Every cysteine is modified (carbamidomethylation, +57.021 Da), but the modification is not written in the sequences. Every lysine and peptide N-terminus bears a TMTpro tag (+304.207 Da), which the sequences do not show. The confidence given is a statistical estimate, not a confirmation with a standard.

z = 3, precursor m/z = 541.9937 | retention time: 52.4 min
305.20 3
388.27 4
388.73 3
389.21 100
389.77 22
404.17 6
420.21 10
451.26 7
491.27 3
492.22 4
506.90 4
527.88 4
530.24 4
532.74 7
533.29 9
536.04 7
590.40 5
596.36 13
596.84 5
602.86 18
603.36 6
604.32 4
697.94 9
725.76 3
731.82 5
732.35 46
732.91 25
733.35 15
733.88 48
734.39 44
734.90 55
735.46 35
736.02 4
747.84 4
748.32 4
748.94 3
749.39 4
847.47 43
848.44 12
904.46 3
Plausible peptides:
1) DAIQDGIRK, probability 0.99
Modified residues: only the fixed ones
Calculated monoisotopic mass: 1622.9601 Da
Error: -0.5 ppm
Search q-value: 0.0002
Protein's organism: Streptomyces formicae
Measured neutral mass: 1622.959 Da
Residues whose order the peaks leave open: I3-Q4, I7-R8
Labelled peaks:
- 389.21: y4++
- 420.21: b1
- 451.26: y1
- 491.27: b2
- 590.40: y2-NH3
- 602.86: y8++
- 732.35: b4
- 847.47: b5
- 848.44: b5 iso1
- 904.46: b6

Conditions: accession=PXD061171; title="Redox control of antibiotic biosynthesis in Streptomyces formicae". Biological source: Streptomyces formicae. Sample details: material: whole-cell biomass; medium: SFM agar; time: 5 days growth. Peptides were produced with trypsin as the protease. Recorded with CID fragmentation (instrument: Orbitrap Eclipse). Fragment masses are of low resolution, good to about 0.5 m/z.